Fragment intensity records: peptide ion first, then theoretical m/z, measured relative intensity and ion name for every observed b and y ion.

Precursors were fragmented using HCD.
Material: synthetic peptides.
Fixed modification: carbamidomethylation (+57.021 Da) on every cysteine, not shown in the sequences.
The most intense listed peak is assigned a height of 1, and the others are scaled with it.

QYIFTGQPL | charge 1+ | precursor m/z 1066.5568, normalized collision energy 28
mass: 405.213 | i: 1.00 | ion: b3
mass: 229.155 | i: 0.73 | ion: y2
mass: 838.409 | i: 0.68 | ion: b7
mass: 292.129 | i: 0.65 | ion: b2
mass: 552.282 | i: 0.33 | ion: b4
mass: 710.351 | i: 0.26 | ion: b6
mass: 653.329 | i: 0.24 | ion: b5
mass: 662.351 | i: 0.19 | ion: y6
mass: 515.282 | i: 0.08 | ion: y5
mass: 132.102 | i: 0.06 | ion: y1
mass: 357.213 | i: 0.06 | ion: y3
mass: 935.462 | i: 0.05 | ion: b8
mass: 414.235 | i: 0.02 | ion: y4

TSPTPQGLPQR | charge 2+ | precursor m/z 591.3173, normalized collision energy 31
mass: 398.227 | i: 1.00 | ion: y7++
mass: 795.447 | i: 0.79 | ion: y7
mass: 497.277 | i: 0.53 | ion: y9++
mass: 993.548 | i: 0.22 | ion: y9
mass: 189.087 | i: 0.13 | ion: b2
mass: 400.230 | i: 0.13 | ion: y3
mass: 570.336 | i: 0.09 | ion: y5
mass: 896.495 | i: 0.09 | ion: y8
mass: 448.751 | i: 0.07 | ion: y8++
mass: 540.793 | i: 0.07 | ion: y10++
mass: 175.119 | i: 0.06 | ion: y1
mass: 698.394 | i: 0.04 | ion: y6
mass: 387.187 | i: 0.03 | ion: b4

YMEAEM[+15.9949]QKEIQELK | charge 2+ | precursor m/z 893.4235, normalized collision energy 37
mass: 295.111 | i: 1.00 | ion: b2
mass: 147.113 | i: 0.73 | ion: y1
mass: 260.197 | i: 0.71 | ion: y2
mass: 424.154 | i: 0.57 | ion: b3
mass: 759.425 | i: 0.46 | ion: y6
mass: 887.520 | i: 0.41 | ion: y7
mass: 517.298 | i: 0.36 | ion: y4
mass: 630.382 | i: 0.33 | ion: y5
mass: 495.191 | i: 0.22 | ion: b4
mass: 389.239 | i: 0.21 | ion: y3
mass: 1015.578 | i: 0.16 | ion: y8
mass: 1156.465 | i: 0.10 | ion: b9
mass: 624.233 | i: 0.09 | ion: b5
mass: 1162.614 | i: 0.09 | ion: y9
mass: 1362.693 | i: 0.07 | ion: y11
mass: 811.892 | i: 0.07 | ion: y13++
mass: 1269.549 | i: 0.06 | ion: b10
mass: 746.372 | i: 0.06 | ion: y12++

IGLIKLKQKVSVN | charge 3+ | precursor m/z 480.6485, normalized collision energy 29
mass: 663.927 | i: 1.00 | ion: y12++
mass: 133.061 | i: 0.23 | ion: y1
mass: 635.416 | i: 0.18 | ion: y11++
mass: 171.113 | i: 0.10 | ion: b2
mass: 578.874 | i: 0.09 | ion: y10++
mass: 654.442 | i: 0.09 | ion: b12++
mass: 525.376 | i: 0.08 | ion: b5
mass: 522.332 | i: 0.06 | ion: y9++
mass: 284.197 | i: 0.05 | ion: b3
mass: 604.908 | i: 0.04 | ion: b11++
mass: 232.129 | i: 0.03 | ion: y2

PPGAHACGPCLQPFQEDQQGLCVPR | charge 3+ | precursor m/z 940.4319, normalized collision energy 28
mass: 503.205 | i: 1.00 | ion: b10++
mass: 1246.546 | i: 0.93 | ion: b12
mass: 272.172 | i: 0.91 | ion: y2
mass: 623.776 | i: 0.80 | ion: b12++
mass: 787.375 | i: 0.63 | ion: y13++
mass: 1573.743 | i: 0.60 | ion: y13
mass: 531.267 | i: 0.45 | ion: b6
mass: 531.271 | i: 0.45 | ion: y4
mass: 1201.563 | i: 0.42 | ion: y10
mass: 1072.520 | i: 0.39 | ion: y9
mass: 701.376 | i: 0.34 | ion: y6
mass: 1118.487 | i: 0.33 | ion: b11
mass: 175.119 | i: 0.32 | ion: y1
mass: 829.435 | i: 0.27 | ion: y7
mass: 371.240 | i: 0.26 | ion: y3
mass: 691.298 | i: 0.25 | ion: b7
mass: 559.747 | i: 0.25 | ion: b11++
mass: 957.493 | i: 0.24 | ion: y8
mass: 1329.622 | i: 0.18 | ion: y11
mass: 1005.403 | i: 0.18 | ion: b10
mass: 323.171 | i: 0.12 | ion: b4

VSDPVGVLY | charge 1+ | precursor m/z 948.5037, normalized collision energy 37
mass: 555.277 | i: 1.00 | ion: b6
mass: 302.135 | i: 0.87 | ion: b3
mass: 399.187 | i: 0.53 | ion: b4
mass: 295.165 | i: 0.50 | ion: y2
mass: 654.346 | i: 0.32 | ion: b7
mass: 187.108 | i: 0.12 | ion: b2
mass: 182.081 | i: 0.12 | ion: y1
mass: 498.256 | i: 0.11 | ion: b5
mass: 647.376 | i: 0.07 | ion: y6

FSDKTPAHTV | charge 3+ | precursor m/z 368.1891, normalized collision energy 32
mass: 110.071 | i: 1.00 | ion: imm(H)
mass: 524.283 | i: 0.54 | ion: y5
mass: 356.193 | i: 0.40 | ion: y3
mass: 219.134 | i: 0.28 | ion: y2
mass: 625.330 | i: 0.23 | ion: y6
mass: 262.645 | i: 0.14 | ion: y5++
mass: 427.230 | i: 0.13 | ion: y4
mass: 118.086 | i: 0.08 | ion: y1
mass: 235.108 | i: 0.08 | ion: b2
mass: 478.230 | i: 0.07 | ion: b4
mass: 478.246 | i: 0.07 | ion: y9++
mass: 579.277 | i: 0.05 | ion: b5
mass: 753.425 | i: 0.03 | ion: y7
mass: 377.216 | i: 0.03 | ion: y7++
mass: 350.135 | i: 0.03 | ion: b3
mass: 374.187 | i: 0.03 | ion: b7++
mass: 747.367 | i: 0.02 | ion: b7

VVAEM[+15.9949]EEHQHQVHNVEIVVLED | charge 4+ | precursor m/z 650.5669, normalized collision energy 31
mass: 956.934 | i: 1.00 | ion: b16++
mass: 1013.476 | i: 0.86 | ion: b17++
mass: 134.045 | i: 0.83 | ion: y1
mass: 638.292 | i: 0.71 | ion: b16+++
mass: 1063.010 | i: 0.48 | ion: b18++
mass: 675.986 | i: 0.22 | ion: b17+++
mass: 892.413 | i: 0.17 | ion: b15++
mass: 263.087 | i: 0.16 | ion: y2
mass: 199.144 | i: 0.14 | ion: b2
mass: 842.878 | i: 0.14 | ion: b14++
mass: 1112.544 | i: 0.11 | ion: b19++
mass: 785.857 | i: 0.09 | ion: b13++
mass: 562.255 | i: 0.07 | ion: b14+++
mass: 595.278 | i: 0.06 | ion: b15+++
mass: 1433.648 | i: 0.05 | ion: b12
mass: 376.171 | i: 0.04 | ion: y3
mass: 270.181 | i: 0.04 | ion: b3
mass: 1069.462 | i: 0.03 | ion: b9
mass: 667.793 | i: 0.02 | ion: b11++
mass: 1206.521 | i: 0.02 | ion: b10
mass: 709.009 | i: 0.02 | ion: b18+++

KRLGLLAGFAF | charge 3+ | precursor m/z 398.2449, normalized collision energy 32
mass: 166.086 | i: 1.00 | ion: y1
mass: 809.536 | i: 0.59 | ion: b8
mass: 237.123 | i: 0.10 | ion: y2
mass: 752.514 | i: 0.10 | ion: b7
mass: 568.393 | i: 0.08 | ion: b5
mass: 681.477 | i: 0.07 | ion: b6
mass: 956.604 | i: 0.06 | ion: b9
mass: 405.271 | i: 0.04 | ion: b8++
mass: 478.806 | i: 0.02 | ion: b9++
mass: 376.761 | i: 0.02 | ion: b7++
mass: 341.242 | i: 0.02 | ion: b6++

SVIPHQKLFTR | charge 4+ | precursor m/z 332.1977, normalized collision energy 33
mass: 175.119 | i: 1.00 | ion: y1
mass: 792.473 | i: 0.56 | ion: y6
mass: 187.108 | i: 0.53 | ion: b2
mass: 465.269 | i: 0.36 | ion: y7++
mass: 664.414 | i: 0.32 | ion: y5
mass: 536.319 | i: 0.30 | ion: y4
mass: 423.235 | i: 0.27 | ion: y3
mass: 513.796 | i: 0.21 | ion: y8++

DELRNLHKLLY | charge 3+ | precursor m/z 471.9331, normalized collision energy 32
mass: 182.081 | i: 1.00 | ion: y1
mass: 560.317 | i: 0.93 | ion: b9++
mass: 503.775 | i: 0.81 | ion: b8++
mass: 878.448 | i: 0.33 | ion: b7
mass: 628.305 | i: 0.33 | ion: b5
mass: 741.389 | i: 0.28 | ion: b6
mass: 616.859 | i: 0.25 | ion: b10++
mass: 536.344 | i: 0.16 | ion: y4
mass: 245.077 | i: 0.15 | ion: b2
mass: 585.361 | i: 0.15 | ion: y9++
mass: 295.165 | i: 0.12 | ion: y2
mass: 514.262 | i: 0.11 | ion: b4
mass: 673.403 | i: 0.10 | ion: y5
mass: 337.205 | i: 0.07 | ion: y5++
mass: 439.728 | i: 0.06 | ion: b7++

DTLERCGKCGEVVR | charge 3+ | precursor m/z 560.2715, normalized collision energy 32
mass: 731.866 | i: 1.00 | ion: y12++
mass: 719.350 | i: 0.70 | ion: y6
mass: 675.324 | i: 0.69 | ion: y11++
mass: 559.320 | i: 0.65 | ion: y5
mass: 217.082 | i: 0.27 | ion: b2
mass: 175.119 | i: 0.27 | ion: y1
mass: 610.803 | i: 0.25 | ion: y10++
mass: 373.256 | i: 0.16 | ion: y3
mass: 360.179 | i: 0.12 | ion: y6++
mass: 960.457 | i: 0.12 | ion: b8
mass: 832.362 | i: 0.08 | ion: b7
mass: 502.298 | i: 0.06 | ion: y4
mass: 532.752 | i: 0.06 | ion: y9++
mass: 703.314 | i: 0.05 | ion: b12++
mass: 274.187 | i: 0.05 | ion: y2
mass: 615.310 | i: 0.05 | ion: b5
mass: 782.390 | i: 0.05 | ion: y13++
mass: 424.226 | i: 0.04 | ion: y7++
mass: 775.340 | i: 0.03 | ion: b6
mass: 653.779 | i: 0.03 | ion: b11++
mass: 452.737 | i: 0.03 | ion: y8++
mass: 847.445 | i: 0.03 | ion: y7
mass: 904.467 | i: 0.02 | ion: y8
mass: 330.166 | i: 0.02 | ion: b3
mass: 480.732 | i: 0.02 | ion: b8++
mass: 1064.498 | i: 0.02 | ion: y9
mass: 589.258 | i: 0.01 | ion: b10++

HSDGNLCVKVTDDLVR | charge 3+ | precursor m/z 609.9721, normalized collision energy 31
mass: 817.441 | i: 1.00 | ion: y7
mass: 718.373 | i: 0.86 | ion: y6
mass: 845.925 | i: 0.56 | ion: y15++
mass: 945.536 | i: 0.55 | ion: y8
mass: 624.274 | i: 0.33 | ion: b6
mass: 883.373 | i: 0.33 | ion: b8
mass: 784.304 | i: 0.32 | ion: b7
mass: 387.271 | i: 0.30 | ion: y3
mass: 802.409 | i: 0.28 | ion: y14++
mass: 225.098 | i: 0.25 | ion: b2
mass: 502.298 | i: 0.24 | ion: y4
mass: 511.190 | i: 0.24 | ion: b5
mass: 1044.605 | i: 0.20 | ion: y9
mass: 175.119 | i: 0.19 | ion: y1
mass: 473.272 | i: 0.19 | ion: y8++
mass: 617.325 | i: 0.16 | ion: y5
mass: 744.896 | i: 0.16 | ion: y13++
mass: 555.772 | i: 0.13 | ion: b10++
mass: 602.821 | i: 0.12 | ion: y10++
mass: 312.640 | i: 0.11 | ion: b6++
mass: 1204.635 | i: 0.09 | ion: y10
mass: 663.809 | i: 0.06 | ion: b12++
mass: 721.322 | i: 0.05 | ion: b13++
mass: 340.125 | i: 0.05 | ion: b3
mass: 1011.468 | i: 0.05 | ion: b9
mass: 659.363 | i: 0.04 | ion: y11++
mass: 522.806 | i: 0.04 | ion: y9++
mass: 392.656 | i: 0.03 | ion: b7++
mass: 274.187 | i: 0.03 | ion: y2
mass: 716.385 | i: 0.03 | ion: y12++
mass: 442.190 | i: 0.01 | ion: b8++
mass: 777.865 | i: 0.01 | ion: b14++